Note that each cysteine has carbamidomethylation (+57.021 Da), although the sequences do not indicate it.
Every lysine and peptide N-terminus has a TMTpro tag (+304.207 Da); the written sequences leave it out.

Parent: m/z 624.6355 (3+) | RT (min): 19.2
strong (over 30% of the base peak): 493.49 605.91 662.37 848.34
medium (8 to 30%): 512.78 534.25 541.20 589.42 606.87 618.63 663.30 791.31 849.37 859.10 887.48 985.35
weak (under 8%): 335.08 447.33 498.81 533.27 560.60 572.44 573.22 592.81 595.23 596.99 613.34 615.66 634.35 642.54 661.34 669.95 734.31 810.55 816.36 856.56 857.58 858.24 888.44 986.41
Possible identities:
1. GGGGEPGAHGGAESGASGR | 0.99
Modifications: only the fixed ones | Calculated monoisotopic mass: 1870.8843 Da | Share of listed intensity explained: 71% | From protein: Zinc finger protein 703 (ZNF703, Q9H7S9) | Organism: Homo sapiens | Neutral mass: 1870.885 Da
Fragment assignments: 493.49 -> y11 2+ | 512.78 -> b9 2+ | 533.27 -> b4 | 534.25 -> y6 | 541.20 -> b10 2+ | 605.91 -> y14 2+ | 618.63 -> precursor-H2O 3+ | 634.35 -> a5 | 662.37 -> b5 | 663.30 -> y7 | 669.95 -> b13 2+ | 734.31 -> y8 | 791.31 -> y9 | 816.36 -> b7 | 848.34 -> y10 | 887.48 -> b8 | 888.44 -> b8 M+1 | 985.35 -> y11 | 986.41 -> y11 M+1

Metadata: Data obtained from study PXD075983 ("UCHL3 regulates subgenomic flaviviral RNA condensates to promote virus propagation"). The sample is from Homo sapiens. Recorded for this sample: strain: HEK293; material: streptavidin pulldown of cell lysate; extract: biotinylated proteins (BASU proximity labelling, streptavidin enrichment); mixed conditions: ZIKV sfRNA-BoxB or control RNA motif, Zika virus or mock infection. The digest was prepared with trypsin. MS/MS on Q Exactive HF, fragmentation by CID. Fragment masses are of low resolution, good to about 0.5 m/z.